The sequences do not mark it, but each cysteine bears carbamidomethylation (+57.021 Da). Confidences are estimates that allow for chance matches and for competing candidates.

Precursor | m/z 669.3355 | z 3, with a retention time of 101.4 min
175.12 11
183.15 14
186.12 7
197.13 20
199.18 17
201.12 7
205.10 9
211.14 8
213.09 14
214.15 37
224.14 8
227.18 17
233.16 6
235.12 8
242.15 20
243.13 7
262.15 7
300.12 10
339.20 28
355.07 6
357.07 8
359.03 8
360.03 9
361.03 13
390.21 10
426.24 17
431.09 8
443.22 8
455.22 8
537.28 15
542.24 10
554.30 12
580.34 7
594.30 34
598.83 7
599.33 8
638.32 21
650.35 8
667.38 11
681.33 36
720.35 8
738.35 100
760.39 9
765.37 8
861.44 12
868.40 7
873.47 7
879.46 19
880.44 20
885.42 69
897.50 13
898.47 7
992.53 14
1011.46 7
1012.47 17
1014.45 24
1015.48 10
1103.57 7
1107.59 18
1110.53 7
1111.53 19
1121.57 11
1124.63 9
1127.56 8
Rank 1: QIPLQSPDLEFGSGFQSR, very strong
PTMs: none
Formula: C89H136N24O29
Monoisotopic mass: 2004.9905 Da
Mass error: -2.9 ppm
Matched intensity: 66%
Neutral mass: 2004.985 Da
Order not shown by the fragments: Q1-I2, L4-Q5, P7-D8
What each peak is: y7 at 738.35; y8 at 885.42; a2 at 214.15; y6 at 681.33; y5 at 594.30; b3 at 339.20; y9 at 1014.45; int PLQSPD at 638.32; b2 at 242.15; b8 at 879.46; int PLQS at 426.24; y4 at 537.28; int IP-CO at 183.15; int PD at 213.09; b9 at 992.53; b8-H2O at 861.44; y1 at 175.12; b10 at 1121.57; b6 at 667.38; int SPD at 300.12; y3 at 390.21; int FG at 205.10; y7-H2O at 720.35; b2-H2O at 224.14; y8²⁺ at 443.22; int IP at 211.14; b6-NH3 at 650.35; int PDLE at 455.22; b10-H2O at 1103.57; y2 at 262.15; y8-NH3 at 868.40; int LE at 243.13; y10-NH3 at 1110.53; b5 at 580.34

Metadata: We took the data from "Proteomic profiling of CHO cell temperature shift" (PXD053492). The sample was taken from Cricetulus griseus. The sample: strain: CHO-K1 (monoclonal antibody producing); material: cells; medium: SFM-II; treatment: temperature shift to 31 °C. The protease here was trypsin. The mass spectrometer used was Orbitrap Eclipse, with HCD as the fragmentation method.